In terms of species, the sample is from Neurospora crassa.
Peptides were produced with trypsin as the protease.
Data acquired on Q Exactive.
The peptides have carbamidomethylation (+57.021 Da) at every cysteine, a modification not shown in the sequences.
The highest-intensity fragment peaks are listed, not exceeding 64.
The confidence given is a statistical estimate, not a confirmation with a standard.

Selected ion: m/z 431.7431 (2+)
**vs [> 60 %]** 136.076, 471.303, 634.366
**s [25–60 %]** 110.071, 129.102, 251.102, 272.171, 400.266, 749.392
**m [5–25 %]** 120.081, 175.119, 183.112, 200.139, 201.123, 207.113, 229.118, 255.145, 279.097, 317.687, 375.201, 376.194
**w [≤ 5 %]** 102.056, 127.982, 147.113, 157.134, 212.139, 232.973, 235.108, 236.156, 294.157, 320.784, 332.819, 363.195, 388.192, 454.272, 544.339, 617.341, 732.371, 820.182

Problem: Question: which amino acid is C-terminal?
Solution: R, that is, arginine.

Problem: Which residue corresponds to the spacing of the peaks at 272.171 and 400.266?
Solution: The separation is 128.095, consistent with lysine (K) at residue mass 128.095.

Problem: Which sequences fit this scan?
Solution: LDYAKPR (firm, 99%)

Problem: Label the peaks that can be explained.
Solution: 136.076 Y immonium | 471.303 y4 | 634.366 y5 | 749.392 y6 | 272.171 y2 | 400.266 y3 | 251.102 int. DY-CO | 201.123 a2 | 317.687 y5^2 | 229.118 b2 | 175.119 y1 | 375.201 y6^2 | 255.145 y2-NH3 | 207.113 int. YA-CO | 279.097 int. DY | 200.139 int. AK | 617.341 y5-NH3 | 454.272 y4-NH3 | 732.371 y6-NH3 | 235.108 int. YA | 236.156 y4^2

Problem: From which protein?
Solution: Nuclear localization sequence binding protein (NCU03092, Q7SCZ4), residues 357 to 363.

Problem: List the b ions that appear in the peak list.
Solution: b2.